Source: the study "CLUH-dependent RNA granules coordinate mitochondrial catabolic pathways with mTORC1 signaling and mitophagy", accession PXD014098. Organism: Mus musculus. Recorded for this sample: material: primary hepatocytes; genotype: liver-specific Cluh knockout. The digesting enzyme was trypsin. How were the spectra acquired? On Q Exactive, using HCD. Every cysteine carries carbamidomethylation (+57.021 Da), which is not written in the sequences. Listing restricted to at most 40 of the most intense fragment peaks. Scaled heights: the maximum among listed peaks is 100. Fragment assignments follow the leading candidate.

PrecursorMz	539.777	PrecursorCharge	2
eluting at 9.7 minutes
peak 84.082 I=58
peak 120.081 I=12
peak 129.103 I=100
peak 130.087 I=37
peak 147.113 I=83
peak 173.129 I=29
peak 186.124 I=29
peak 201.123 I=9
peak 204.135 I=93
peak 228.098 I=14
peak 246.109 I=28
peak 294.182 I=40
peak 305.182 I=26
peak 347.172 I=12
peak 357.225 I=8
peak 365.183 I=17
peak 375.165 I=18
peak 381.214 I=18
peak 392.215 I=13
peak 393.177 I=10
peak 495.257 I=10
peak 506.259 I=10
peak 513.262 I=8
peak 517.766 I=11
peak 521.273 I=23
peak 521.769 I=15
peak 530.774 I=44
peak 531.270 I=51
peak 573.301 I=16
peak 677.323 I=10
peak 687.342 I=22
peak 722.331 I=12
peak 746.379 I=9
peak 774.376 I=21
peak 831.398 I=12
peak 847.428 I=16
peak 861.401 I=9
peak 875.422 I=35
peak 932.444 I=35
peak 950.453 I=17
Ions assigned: 84.082 (imm K-NH3) | 129.103 (y1-H2O) | 130.087 (y1-NH3) | 147.113 (y1) | 173.129 (a2) | 186.124 (y2-H2O) | 201.123 (b2) | 204.135 (y2) | 228.098 (internal STG-H2O) | 246.109 (internal STG) | 305.182 (y3) | 357.225 (b3) | 392.215 (y4) | 506.259 (y5) | 530.774 (p-H2O^2) | 531.270 (p-NH3^2) | 573.301 (b5) | 687.342 (b6) | 722.331 (y7) | 746.379 (a7) | 774.376 (b7) | 847.428 (a8) | 861.401 (y8-NH3) | 875.422 (b8) | 932.444 (b9)
Sequences that fit: {"SLRSENSTGK": "high, 99%"}
Modifications: none | Chemical formula: C42H75N15O18 | Backbone bonds with an ion: 7 of 9 | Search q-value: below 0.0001 | Protein match: Atypical kinase COQ8A, mitochondrial (Coq8a, Q60936) | Observed mass: 1077.539 Da